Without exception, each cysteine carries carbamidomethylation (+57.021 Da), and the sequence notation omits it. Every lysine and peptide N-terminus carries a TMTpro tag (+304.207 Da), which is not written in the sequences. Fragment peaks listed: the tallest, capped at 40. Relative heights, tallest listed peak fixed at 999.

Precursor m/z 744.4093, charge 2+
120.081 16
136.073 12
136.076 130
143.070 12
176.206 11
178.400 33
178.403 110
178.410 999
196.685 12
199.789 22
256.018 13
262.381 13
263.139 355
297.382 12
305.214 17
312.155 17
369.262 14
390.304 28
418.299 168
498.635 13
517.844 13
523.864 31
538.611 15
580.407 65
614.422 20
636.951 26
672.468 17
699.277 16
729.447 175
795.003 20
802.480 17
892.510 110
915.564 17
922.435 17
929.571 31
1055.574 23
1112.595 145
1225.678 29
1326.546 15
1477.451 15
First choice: LPVDYYGIPF
Est. probability: 99%
Modifications: only the fixed ones | Elemental formula: C68[13C]7H107N11[15N]2O18 | Calculated monoisotopic mass: 1486.8033 Da | Precursor error: +0.5 ppm | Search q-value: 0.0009 | Protein match: Ubiquitin-associated protein 2 (UBAP2, Q5T6F2) | Protein positions: 835-844 | Protein's organism: Homo sapiens | Measured neutral mass: 1486.804 Da | Specificity: one end was not made by the enzyme
Annotation:
- 263.139: y2
- 418.299: b1
- 614.422: b3
- 729.447: b4
- 892.510: b5
- 1055.574: b6
- 1112.595: b7
- 1225.678: b8
- 390.304: a1
- 312.155: PVD internal
- 120.081: imm. F
- 136.076: imm. Y
- 305.214: cleaved tag

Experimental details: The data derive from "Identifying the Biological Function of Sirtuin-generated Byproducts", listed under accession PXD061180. Derived from Homo sapiens. Sample conditions: strain: HCT116; material: cell lysate; extract: soluble fraction after 48-58 °C heat gradient; multiplexed treatments: water control, O-acetyl-ADP-ribose, ADP-ribose, nicotinamide, NAD, AMP (1 mM each). Peptides were generated by digestion with trypsin. Fragmentation was carried out by HCD, with Orbitrap Fusion Lumos as the instrument.